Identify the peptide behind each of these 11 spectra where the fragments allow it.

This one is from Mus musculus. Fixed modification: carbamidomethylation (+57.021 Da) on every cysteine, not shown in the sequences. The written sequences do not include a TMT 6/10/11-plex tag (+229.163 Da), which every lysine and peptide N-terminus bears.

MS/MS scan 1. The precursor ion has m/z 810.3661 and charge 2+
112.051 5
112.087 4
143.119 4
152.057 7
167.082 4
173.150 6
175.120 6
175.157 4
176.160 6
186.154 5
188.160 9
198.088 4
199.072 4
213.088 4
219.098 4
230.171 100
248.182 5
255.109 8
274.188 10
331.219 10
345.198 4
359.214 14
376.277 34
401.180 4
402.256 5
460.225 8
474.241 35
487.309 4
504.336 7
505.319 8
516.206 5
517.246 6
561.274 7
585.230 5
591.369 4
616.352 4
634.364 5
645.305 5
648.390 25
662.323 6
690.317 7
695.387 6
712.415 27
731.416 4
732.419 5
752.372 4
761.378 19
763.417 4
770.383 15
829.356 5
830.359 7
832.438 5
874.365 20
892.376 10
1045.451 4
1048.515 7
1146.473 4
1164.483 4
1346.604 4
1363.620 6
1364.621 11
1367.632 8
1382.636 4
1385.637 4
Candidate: EDSES[Phospho]DGSQK
Confidence in the match: 99%
Mods: phosphorylation on S5
Formula: C56[13C]8H105N14[15N]2O30P
Calculated mass: 1618.7129 Da
Observed mass: 1618.718 Da
Ions assigned: intact tag at 230.171 | a1 at 331.219 | b1 at 359.214 | y1 at 376.277 | b2 at 474.241 | y2-NH3 at 487.309 | y2 at 504.336 | b3 at 561.274 | y3 at 591.369 | y4 at 648.390 | a4 at 662.323 | b4 at 690.317 | prec-H3PO4²⁺ at 761.378 | y5 at 763.417 | y6-H3PO4 at 832.438 | b6-H3PO4 at 874.365 | y8-H3PO4 at 1048.515

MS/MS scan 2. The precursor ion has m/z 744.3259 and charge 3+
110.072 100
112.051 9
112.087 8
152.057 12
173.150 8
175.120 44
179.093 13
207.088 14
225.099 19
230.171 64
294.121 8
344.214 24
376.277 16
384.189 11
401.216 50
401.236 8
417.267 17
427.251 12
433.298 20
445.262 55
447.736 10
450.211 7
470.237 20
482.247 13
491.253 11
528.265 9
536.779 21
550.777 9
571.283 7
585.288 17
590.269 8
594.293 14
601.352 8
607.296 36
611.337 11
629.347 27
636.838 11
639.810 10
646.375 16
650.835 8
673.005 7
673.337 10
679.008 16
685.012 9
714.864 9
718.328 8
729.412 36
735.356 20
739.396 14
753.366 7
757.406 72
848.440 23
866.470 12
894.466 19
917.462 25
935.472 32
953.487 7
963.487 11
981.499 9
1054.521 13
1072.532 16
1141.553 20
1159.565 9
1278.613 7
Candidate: NTPSQHS[Phospho]HSIQHS[Phospho]PER
Confidence in the match: 99%
Mods: phosphorylation on S7 and phosphorylation on S13
Formula: C83[13C]4H138N29[15N]O35P2
Calculated mass: 2229.9521 Da
Organism: Mus musculus
Observed mass: 2229.956 Da
Ions assigned: imm(H) at 110.072 | imm(R-NH3) at 112.087 | y1 at 175.120 | internal-HS-H2O at 207.088 | internal-HS at 225.099 | intact tag at 230.171 | b1 at 344.214 | y3-NH3 at 384.189 | y3 at 401.216 | a2 at 417.267 | b2-H2O at 427.251 | b2 at 445.262 | b6²⁺ at 447.736 | internal-PSQH at 450.211 | y4-H3PO4 at 470.237 | b7-H3PO4²⁺ at 482.247 | b8-H3PO4²⁺ at 550.777 | b9-H3PO4²⁺ at 594.293 | a4 at 601.352 | y5-H3PO4 at 607.296 | b4-H2O at 611.337 | b4 at 629.347 | b10-H3PO4²⁺ at 650.835 | b11-H3PO4²⁺ at 714.864 | a5 at 729.412 | y6-H3PO4 at 735.356 | b5-H2O at 739.396 | b5 at 757.406 | y7-H3PO4 at 848.440 | a6 at 866.470 | b6 at 894.466 | y8-H3PO4 at 935.472 | b7-H3PO4 at 963.487 | y9-H3PO4 at 1072.532

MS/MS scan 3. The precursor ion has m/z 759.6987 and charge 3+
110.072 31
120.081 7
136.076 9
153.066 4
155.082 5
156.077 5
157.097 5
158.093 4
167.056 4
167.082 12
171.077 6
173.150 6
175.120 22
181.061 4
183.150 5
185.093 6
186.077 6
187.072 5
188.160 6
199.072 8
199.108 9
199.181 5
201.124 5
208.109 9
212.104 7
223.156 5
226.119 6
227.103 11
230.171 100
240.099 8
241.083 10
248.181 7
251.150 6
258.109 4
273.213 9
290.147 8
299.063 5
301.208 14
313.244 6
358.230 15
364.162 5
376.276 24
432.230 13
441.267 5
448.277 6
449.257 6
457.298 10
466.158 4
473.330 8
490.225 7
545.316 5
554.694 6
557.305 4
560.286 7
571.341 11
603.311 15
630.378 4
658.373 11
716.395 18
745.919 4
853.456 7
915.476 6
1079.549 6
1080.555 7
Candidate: not identified
Observed mass: 2276.074 Da

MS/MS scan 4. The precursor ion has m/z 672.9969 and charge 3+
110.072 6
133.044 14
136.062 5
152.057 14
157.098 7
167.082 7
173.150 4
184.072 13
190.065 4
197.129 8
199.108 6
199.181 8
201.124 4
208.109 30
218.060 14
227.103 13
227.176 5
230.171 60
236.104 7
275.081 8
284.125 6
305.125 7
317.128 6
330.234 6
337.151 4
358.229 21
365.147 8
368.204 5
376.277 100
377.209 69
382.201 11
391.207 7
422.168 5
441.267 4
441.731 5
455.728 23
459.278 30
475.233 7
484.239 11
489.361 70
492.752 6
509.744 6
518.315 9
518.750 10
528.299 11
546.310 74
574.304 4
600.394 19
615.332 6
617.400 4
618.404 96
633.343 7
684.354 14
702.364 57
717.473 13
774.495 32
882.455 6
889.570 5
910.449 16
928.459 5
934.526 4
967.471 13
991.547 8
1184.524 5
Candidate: QTSSS[Phospho]PEGCGVEIK
Confidence in the match: 95%
Mods: phosphorylation on S5
Formula: C75[13C]8H140N19[15N]2O32PS
Calculated mass: 2015.9641 Da
Organism: Mus musculus
Observed mass: 2015.969 Da
Ions assigned: imm(C(cam)) at 133.044 | internal-GV at 157.098 | internal-GC-CO at 190.065 | internal-PE-CO at 199.108 | internal-GC at 218.060 | internal-PE at 227.103 | intact tag at 230.171 | internal-GCG at 275.081 | internal-PEG at 284.125 | internal-CGV at 317.128 | a1 at 330.234 | b1 at 358.229 | y1 at 376.277 | b2-H2O at 441.267 | b2 at 459.278 | y2 at 489.361 | a3 at 518.315 | b3-H2O at 528.299 | b3 at 546.310 | y3-H2O at 600.394 | b4-H2O at 615.332 | y3 at 618.404 | b4 at 633.343 | b5-H3PO4 at 702.364 | y4 at 717.473 | y5 at 774.495 | b7-H3PO4 at 928.459 | y6 at 934.526 | y7 at 991.547

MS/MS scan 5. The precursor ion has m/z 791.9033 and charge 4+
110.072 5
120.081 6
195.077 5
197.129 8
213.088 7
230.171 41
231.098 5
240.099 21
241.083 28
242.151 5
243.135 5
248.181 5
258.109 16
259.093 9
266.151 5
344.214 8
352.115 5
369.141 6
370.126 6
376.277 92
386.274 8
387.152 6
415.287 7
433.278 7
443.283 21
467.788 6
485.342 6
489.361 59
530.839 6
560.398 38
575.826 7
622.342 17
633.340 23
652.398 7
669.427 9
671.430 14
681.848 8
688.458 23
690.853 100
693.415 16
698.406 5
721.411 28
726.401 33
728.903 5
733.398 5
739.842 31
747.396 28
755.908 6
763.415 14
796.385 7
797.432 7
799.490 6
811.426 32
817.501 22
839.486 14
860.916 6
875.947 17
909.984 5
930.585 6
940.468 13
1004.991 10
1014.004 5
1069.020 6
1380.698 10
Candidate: RVPSPVS[Phospho]SEDDLQEEEQLEQAIK
Confidence in the match: 85%
Could also be: RVPSPVSS[Phospho]EDDLQEEEQLEQAIK (10%)
Positional isomers that this scan does not fully resolve.
Mods: phosphorylation on S7
Formula: C126[13C]8H221N32[15N]2O51P
Calculated mass: 3163.5692 Da
Organism: Mus musculus
Observed mass: 3163.584 Da
Ions assigned, taking the likeliest candidate: internal-VP at 197.129 | intact tag at 230.171 | internal-EE-CO at 231.098 | internal-QE-H2O at 240.099 | internal-EE-H2O at 241.083 | internal-LQ at 242.151 | internal-LE at 243.135 | internal-QE at 258.109 | internal-EE at 259.093 | internal-QEE-H2O at 369.141 | y1 at 376.277 | b1 at 386.274 | internal-QEE at 387.152 | b6²⁺ at 433.278 | b7-H3PO4²⁺ at 467.788 | b2 at 485.342 | y2 at 489.361 | y3 at 560.398 | b9-H3PO4²⁺ at 575.826 | b10-H3PO4²⁺ at 633.340 | b4-NH3 at 652.398 | b4 at 669.427 | y4-NH3 at 671.430 | y4 at 688.458 | b11-H3PO4²⁺ at 690.853 | b11²⁺ at 739.842 | b12-H3PO4²⁺ at 747.396 | b12²⁺ at 796.385 | y5-H2O at 799.490 | b13-H3PO4²⁺ at 811.426 | y5 at 817.501 | b14-H3PO4²⁺ at 875.947 | y6 at 930.585 | b15-H3PO4²⁺ at 940.468 | b16-H3PO4²⁺ at 1004.991 | b17-H3PO4²⁺ at 1069.020 | b11-H3PO4 at 1380.698

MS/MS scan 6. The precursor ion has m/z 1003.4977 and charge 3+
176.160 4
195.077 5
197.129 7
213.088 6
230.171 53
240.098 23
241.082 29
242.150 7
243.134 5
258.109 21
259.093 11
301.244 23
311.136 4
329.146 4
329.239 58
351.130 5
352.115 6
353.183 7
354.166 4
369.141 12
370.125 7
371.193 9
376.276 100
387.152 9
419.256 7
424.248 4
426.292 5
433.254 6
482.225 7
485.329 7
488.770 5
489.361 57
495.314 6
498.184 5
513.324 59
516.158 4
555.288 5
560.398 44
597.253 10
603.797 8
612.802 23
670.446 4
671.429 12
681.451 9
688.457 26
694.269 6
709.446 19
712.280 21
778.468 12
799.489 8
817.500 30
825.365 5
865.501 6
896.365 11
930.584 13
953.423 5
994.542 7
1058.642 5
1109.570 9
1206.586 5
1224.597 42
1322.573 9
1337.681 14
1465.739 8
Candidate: VPSPVS[Phospho]SEDDLQEEEQLEQAIK
Confidence in the match: 70%
Could also be: VPSPVSS[Phospho]EDDLQEEEQLEQAIK (30%)
Positional isomers that this scan does not fully resolve.
Organism: Mus musculus
Observed mass: 3007.471 Da
Ions assigned, taking the likeliest candidate: internal-PV at 197.129 | intact tag at 230.171 | internal-QE-H2O at 240.098 | internal-EE-H2O at 241.082 | internal-LQ at 242.150 | internal-LE at 243.134 | internal-QE at 258.109 | internal-EE at 259.093 | a1 at 301.244 | internal-EQA-H2O at 311.136 | internal-EQA at 329.146 | b1 at 329.239 | internal-LQE-H2O at 353.183 | internal-QEE-H2O at 369.141 | internal-LQE at 371.193 | y1 at 376.276 | internal-QEE at 387.152 | b2 at 426.292 | a3 at 485.329 | y2 at 489.361 | b3-H2O at 495.314 | b3 at 513.324 | y3 at 560.398 | y4-H2O at 670.446 | y4-NH3 at 671.429 | a5 at 681.451 | y4 at 688.457 | b5 at 709.446 | b6-H3PO4 at 778.468 | y5-H2O at 799.489 | y5 at 817.500 | b7-H3PO4 at 865.501 | y6 at 930.584 | b8-H3PO4 at 994.542 | y7 at 1058.642 | b9-H3PO4 at 1109.570 | b10-H3PO4 at 1224.597 | b10 at 1322.573 | b11-H3PO4 at 1337.681 | b12-H3PO4 at 1465.739

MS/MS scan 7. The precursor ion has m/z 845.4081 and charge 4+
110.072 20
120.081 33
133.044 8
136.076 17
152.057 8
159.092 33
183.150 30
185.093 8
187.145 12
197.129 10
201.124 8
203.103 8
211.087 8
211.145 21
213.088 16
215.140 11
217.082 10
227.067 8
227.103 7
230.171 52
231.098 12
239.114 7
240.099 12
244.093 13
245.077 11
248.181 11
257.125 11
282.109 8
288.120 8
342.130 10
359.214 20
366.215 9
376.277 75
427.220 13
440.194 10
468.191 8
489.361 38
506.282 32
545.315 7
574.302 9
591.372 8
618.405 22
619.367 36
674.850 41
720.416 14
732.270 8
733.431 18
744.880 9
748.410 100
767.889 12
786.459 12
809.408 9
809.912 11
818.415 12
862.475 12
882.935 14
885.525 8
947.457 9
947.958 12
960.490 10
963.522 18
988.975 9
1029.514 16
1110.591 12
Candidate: EFLEPDS[Phospho]WETLDQQQLFTEDELK
Confidence in the match: 95%
Mods: phosphorylation on S7
Formula: C143[13C]8H227N30[15N]2O53P
Calculated mass: 3377.5998 Da
Organism: Mus musculus
Observed mass: 3377.603 Da
Ions assigned: imm(F) at 120.081 | imm(W) at 159.092 | internal-PD-CO at 185.093 | internal-TL-CO at 187.145 | internal-TL-H2O at 197.129 | internal-ET-CO at 203.103 | internal-PD at 213.088 | internal-TL at 215.140 | internal-ED-CO at 217.082 | internal-ED-H2O at 227.067 | internal-EP at 227.103 | intact tag at 230.171 | internal-ET at 231.098 | internal-DQ at 244.093 | internal-ED at 245.077 | internal-QQ at 257.125 | internal-EPD at 342.130 | b1 at 359.214 | y1 at 376.277 | y2 at 489.361 | b2 at 506.282 | a3 at 591.372 | y3 at 618.405 | b3 at 619.367 | a4 at 720.416 | y4 at 733.431 | b4 at 748.410 | y5 at 862.475 | b6 at 960.490 | y6 at 963.522 | b7-H3PO4 at 1029.514 | y7 at 1110.591

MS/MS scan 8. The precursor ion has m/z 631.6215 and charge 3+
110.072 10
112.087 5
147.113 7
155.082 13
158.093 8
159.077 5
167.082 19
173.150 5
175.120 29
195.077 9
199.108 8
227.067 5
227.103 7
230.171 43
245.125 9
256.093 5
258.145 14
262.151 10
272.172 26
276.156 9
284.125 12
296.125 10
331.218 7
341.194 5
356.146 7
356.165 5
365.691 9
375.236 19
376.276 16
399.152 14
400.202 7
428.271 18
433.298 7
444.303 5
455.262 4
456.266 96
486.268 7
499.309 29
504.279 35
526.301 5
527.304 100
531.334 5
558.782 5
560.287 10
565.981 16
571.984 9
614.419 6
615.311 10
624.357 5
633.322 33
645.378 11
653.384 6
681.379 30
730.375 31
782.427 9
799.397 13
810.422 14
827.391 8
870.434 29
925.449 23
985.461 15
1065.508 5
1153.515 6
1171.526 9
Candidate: PEAPGEDAS[Phospho]PEELSR
Confidence in the match: 99%
Mods: phosphorylation on S9
Formula: C73[13C]4H123N19[15N]O33P
Calculated mass: 1891.8404 Da
Organism: Mus musculus
Observed mass: 1891.843 Da
Ions assigned: imm(R-NH3) at 112.087 | internal-PG at 155.082 | y1-NH3 at 158.093 | y1 at 175.120 | internal-PE-CO at 199.108 | internal-PE at 227.103 | intact tag at 230.171 | y2-NH3 at 245.125 | y2 at 262.151 | internal-PGE at 284.125 | internal-PEE at 356.146 | y6²⁺ at 365.691 | y3 at 375.236 | internal-PGED at 399.152 | y7-H3PO4²⁺ at 400.202 | a2 at 428.271 | b2 at 456.266 | y4-H2O at 486.268 | a3 at 499.309 | y4 at 504.279 | b3 at 527.304 | y5-H2O at 615.311 | b4 at 624.357 | y5 at 633.322 | a5 at 653.384 | b5 at 681.379 | y6 at 730.375 | a6 at 782.427 | y7-H3PO4 at 799.397 | b6 at 810.422 | y8-H3PO4 at 870.434 | b7 at 925.449 | y9-H3PO4 at 985.461 | b9-H3PO4 at 1065.508 | y11-H3PO4 at 1171.526

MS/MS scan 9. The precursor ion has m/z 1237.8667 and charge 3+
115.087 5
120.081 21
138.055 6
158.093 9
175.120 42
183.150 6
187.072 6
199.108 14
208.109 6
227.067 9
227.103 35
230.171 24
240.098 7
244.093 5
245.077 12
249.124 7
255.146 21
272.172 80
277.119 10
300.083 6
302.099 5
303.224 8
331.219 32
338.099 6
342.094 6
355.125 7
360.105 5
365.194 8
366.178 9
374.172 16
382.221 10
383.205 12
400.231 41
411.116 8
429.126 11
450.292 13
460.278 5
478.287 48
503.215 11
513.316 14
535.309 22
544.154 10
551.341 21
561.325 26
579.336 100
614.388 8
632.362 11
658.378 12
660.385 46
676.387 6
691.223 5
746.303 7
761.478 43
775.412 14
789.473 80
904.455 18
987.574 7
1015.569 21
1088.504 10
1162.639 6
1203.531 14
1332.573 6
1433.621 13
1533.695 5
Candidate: none found
Observed mass: 3710.578 Da

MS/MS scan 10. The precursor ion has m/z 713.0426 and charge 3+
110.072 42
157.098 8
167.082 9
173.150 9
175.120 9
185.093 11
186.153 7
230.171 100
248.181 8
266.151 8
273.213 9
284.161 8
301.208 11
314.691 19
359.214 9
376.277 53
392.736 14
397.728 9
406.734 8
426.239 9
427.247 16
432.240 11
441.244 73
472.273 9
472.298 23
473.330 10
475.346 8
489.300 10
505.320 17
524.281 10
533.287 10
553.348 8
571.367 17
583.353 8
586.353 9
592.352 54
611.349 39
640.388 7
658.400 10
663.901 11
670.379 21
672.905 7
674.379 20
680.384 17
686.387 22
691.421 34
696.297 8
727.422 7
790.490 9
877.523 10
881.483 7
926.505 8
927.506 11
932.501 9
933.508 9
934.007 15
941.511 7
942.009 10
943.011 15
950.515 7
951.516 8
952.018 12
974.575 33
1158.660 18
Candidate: AGGGRPSS[Phospho]PSPSVVSEK
Confidence in the match: 80%
Could also be: AGGGRPS[Phospho]SPSPSVVSEK (15%)
Positional isomers that this scan does not fully resolve.
Organism: Mus musculus
Observed mass: 2136.106 Da
Ions assigned, taking the likeliest candidate: internal-PS-CO at 157.098 | internal-PS-H2O at 167.082 | internal-PS at 185.093 | intact tag at 230.171 | internal-PSV-H2O at 266.151 | a1 at 273.213 | internal-PSV at 284.161 | b1 at 301.208 | b5²⁺ at 314.691 | y1 at 376.277 | b7-H2O²⁺ at 397.728 | b7²⁺ at 406.734 | b8-H3PO4²⁺ at 441.244 | b4 at 472.273 | y2 at 505.320 | b10-H3PO4²⁺ at 533.287 | y3 at 592.352 | b5-NH3 at 611.349 | prec-H3PO4³⁺ at 680.384 | y4 at 691.421 | y5 at 790.490 | y6 at 877.523 | b8-H3PO4 at 881.483 | y7 at 974.575 | y9 at 1158.660

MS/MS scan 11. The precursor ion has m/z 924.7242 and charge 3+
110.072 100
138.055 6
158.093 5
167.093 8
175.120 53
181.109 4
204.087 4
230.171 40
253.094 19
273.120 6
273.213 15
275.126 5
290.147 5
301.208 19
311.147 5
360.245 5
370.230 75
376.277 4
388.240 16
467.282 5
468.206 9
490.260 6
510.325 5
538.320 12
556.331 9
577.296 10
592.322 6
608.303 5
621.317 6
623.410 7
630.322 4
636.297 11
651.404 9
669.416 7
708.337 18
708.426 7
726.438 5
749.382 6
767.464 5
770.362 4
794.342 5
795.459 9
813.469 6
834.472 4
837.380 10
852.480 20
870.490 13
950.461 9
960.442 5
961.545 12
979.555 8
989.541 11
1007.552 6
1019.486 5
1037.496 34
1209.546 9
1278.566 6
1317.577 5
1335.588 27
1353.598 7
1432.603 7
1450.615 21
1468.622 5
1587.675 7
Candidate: AS[Phospho]PALGSGHHDGS[Phospho]GDSLEMSSLDR
Confidence in the match: 95%
Mods: phosphorylation on S2 and phosphorylation on S13
Formula: C103[13C]4H173N32[15N]O47P2S
Calculated mass: 2771.1462 Da
Organism: Mus musculus
Observed mass: 2771.151 Da
Ions assigned: imm(H) at 110.072 | y1-NH3 at 158.093 | y1 at 175.120 | intact tag at 230.171 | internal-HD at 253.094 | y2-NH3 at 273.120 | a1 at 273.213 | internal-HH at 275.126 | y2 at 290.147 | b1 at 301.208 | b2-H3PO4 at 370.230 | b3-H3PO4 at 467.282 | b2 at 468.206 | y4 at 490.260 | b4-H3PO4 at 538.320 | y5 at 577.296 | a4 at 608.303 | b11-H3PO4²⁺ at 621.317 | b4 at 636.297 | b5-H3PO4 at 651.404 | y6 at 708.337 | b6-H3PO4 at 708.426 | b5 at 749.382 | y15-H3PO4²⁺ at 794.342 | b7-H3PO4 at 795.459 | y7 at 837.380 | b8-H3PO4 at 852.480 | b8 at 950.461 | b9-H3PO4 at 989.541 | y9-H2O at 1019.486 | y9 at 1037.496 | y11 at 1209.546 | y12-H3PO4 at 1278.566 | y13-H3PO4 at 1335.588 | y14-H3PO4 at 1450.615 | y15-H3PO4 at 1587.675